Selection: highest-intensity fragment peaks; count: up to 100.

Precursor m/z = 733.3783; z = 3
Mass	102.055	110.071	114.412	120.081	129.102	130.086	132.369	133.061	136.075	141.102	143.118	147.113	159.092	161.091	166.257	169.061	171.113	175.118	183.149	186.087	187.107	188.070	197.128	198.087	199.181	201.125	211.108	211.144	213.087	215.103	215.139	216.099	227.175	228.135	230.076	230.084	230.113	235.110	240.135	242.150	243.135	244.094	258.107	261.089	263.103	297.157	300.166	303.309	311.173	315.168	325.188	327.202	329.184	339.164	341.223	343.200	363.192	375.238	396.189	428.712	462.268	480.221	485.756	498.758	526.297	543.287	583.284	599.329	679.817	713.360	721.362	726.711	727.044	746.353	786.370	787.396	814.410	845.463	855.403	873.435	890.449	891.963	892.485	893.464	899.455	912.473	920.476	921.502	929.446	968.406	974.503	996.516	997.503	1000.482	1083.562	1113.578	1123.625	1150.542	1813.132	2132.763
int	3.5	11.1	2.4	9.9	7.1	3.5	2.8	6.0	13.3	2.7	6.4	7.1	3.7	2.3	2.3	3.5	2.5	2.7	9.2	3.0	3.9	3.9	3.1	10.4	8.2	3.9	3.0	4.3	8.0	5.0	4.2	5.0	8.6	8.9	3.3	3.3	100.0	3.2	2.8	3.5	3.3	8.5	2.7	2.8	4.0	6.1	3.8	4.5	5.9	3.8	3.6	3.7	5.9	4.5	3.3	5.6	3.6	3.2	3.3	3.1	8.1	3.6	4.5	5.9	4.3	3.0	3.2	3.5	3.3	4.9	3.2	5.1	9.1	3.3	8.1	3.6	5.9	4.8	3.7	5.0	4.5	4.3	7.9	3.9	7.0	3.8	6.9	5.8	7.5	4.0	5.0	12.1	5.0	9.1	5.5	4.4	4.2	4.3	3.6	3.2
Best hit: DGGIGKVDFPVLADTNHSLSR
Chance of being right: 0.90
Molecular formula: C95H152N28O32
Calculated monoisotopic mass: 2197.1127 Da
Error: +0.1 ppm
Intensity explained: 14%
Bonds covered: 10 of 20
Protein: Peroxiredoxin TSA1-B (TSA1B, P0CU34)
Protein positions: 90-110
Organism: Candida albicans
Residues the ladder does not order: D1-G3, I4-V11, L19-S20
Explained peaks: {"imm. H": 110.071, "imm. F": 120.081, "y9": 1000.482, "y4": 462.268, "y8": 929.446, "y7": 814.410, "y6": 713.360, "y10": 1113.578, "y5++": 300.166, "y5": 599.329, "b3": 230.076, "y3": 375.238, "b11++": 543.287, "y1": 175.118}

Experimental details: Proteins were cut into peptides with trypsin. The fragments were produced by HCD.